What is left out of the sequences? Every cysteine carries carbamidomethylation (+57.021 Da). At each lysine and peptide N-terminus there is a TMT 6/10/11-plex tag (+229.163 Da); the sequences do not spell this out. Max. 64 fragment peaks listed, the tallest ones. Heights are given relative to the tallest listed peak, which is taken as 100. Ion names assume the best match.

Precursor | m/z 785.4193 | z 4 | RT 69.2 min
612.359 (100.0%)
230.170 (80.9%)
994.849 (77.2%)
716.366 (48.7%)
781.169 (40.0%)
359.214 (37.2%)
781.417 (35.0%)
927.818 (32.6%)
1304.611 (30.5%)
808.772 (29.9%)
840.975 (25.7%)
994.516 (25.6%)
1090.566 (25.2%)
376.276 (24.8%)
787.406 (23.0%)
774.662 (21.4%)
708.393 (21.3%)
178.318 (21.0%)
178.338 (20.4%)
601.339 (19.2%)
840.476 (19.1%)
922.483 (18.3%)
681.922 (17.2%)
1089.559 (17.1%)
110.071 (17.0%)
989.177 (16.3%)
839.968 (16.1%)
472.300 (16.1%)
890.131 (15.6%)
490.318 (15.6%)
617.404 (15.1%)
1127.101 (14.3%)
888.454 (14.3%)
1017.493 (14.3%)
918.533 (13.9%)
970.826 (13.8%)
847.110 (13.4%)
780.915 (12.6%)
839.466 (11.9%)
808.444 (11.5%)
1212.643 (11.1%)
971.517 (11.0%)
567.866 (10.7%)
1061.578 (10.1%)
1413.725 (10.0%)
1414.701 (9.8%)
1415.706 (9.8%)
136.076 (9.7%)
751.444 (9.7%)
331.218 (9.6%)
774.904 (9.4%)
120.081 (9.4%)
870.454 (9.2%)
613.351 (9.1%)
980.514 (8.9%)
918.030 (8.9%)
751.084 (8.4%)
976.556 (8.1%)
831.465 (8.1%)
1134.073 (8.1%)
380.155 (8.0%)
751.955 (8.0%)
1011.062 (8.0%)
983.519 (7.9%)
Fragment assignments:
612.36,y12+++
230.17,intact tag
716.37,b4+
781.17,prec-NH3++++
359.21,b1+
781.42,prec-NH3++++ iso1
1304.61,b10+
808.77,y18+++ iso1
376.28,y1+
787.41,b5+
601.34,b3+
681.92,y8++
472.30,b2+
490.32,y2+
617.40,y7++
888.45,b6+
1017.49,b7+
918.53,y12++ iso1
780.92,prec-H2O++++
808.44,y18+++
567.87,y6++
1061.58,y15++
331.22,a1+
870.45,b6-H2O+
918.03,y12++
751.08,y16+++
1011.06,y14++
Candidate sequences:
1) ELEDATETADAMNREVSSLKNK - firm
PTMs: only the fixed ones
Molecular formula: C123[13C]12H227N32[15N]3O47S
Error: -0.1 ppm
Cleavages seen: 14 of 21
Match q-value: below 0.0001
Neutral mass: 3137.648 Da

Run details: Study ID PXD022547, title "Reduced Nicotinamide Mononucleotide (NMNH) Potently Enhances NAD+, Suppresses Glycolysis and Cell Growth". Source species: Homo sapiens. Conditions of this sample: material: cultured cells. The protein sample was treated with trypsin for digestion. Note that the data were acquired on Orbitrap Fusion Lumos with HCD fragmentation.